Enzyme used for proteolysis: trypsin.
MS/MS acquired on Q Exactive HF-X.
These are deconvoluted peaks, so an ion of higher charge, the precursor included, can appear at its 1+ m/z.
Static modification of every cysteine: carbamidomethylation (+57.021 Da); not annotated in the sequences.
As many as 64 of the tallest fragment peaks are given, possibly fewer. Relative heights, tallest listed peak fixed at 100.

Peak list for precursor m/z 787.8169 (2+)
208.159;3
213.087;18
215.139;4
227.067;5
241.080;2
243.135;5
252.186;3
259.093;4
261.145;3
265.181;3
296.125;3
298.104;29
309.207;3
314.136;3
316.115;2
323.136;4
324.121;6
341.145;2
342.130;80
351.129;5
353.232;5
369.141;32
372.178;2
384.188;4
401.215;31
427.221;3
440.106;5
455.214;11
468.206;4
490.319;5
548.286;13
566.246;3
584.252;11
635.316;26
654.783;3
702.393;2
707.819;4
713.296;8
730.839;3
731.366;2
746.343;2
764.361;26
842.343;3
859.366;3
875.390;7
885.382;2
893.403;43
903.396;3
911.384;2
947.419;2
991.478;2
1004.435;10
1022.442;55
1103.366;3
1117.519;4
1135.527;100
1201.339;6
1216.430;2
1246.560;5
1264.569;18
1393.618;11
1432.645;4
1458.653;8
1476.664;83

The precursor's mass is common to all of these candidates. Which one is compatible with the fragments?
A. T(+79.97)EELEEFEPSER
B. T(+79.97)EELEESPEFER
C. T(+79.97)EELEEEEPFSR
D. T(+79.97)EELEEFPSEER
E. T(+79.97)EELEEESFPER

The answer is T(+79.97)EELEEESFPER, option E. The b and y ions that match come to 7 for A, 7 for B, 8 for C, 7 for D and 10 for E.

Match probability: 0.99
Fragment annotation: 1135.53 -> y9, 342.13 -> b3-H3PO4, 1022.44 -> y8, 893.40 -> y7, 401.22 -> y3, 764.36 -> y6, 635.32 -> y5, 1264.57 -> y10, 213.09 -> b2-H3PO4, 548.29 -> y4, 455.21 -> b4-H3PO4, 1393.62 -> y11, 584.25 -> b5-H3PO4, 1004.44 -> y8-H2O, 713.30 -> b6-H3PO4, 875.39 -> y7-H2O, 440.11 -> b3, 1246.56 -> y10-H2O, 243.14 -> int. EL, 215.14 -> int. EL-CO, 384.19 -> y3-NH3, 259.09 -> int. EE, 1117.52 -> y9-H2O, 842.34 -> b7-H3PO4, 372.18 -> int. EEL, 241.08 -> int. EE-H2O, 746.34 -> y6-H2O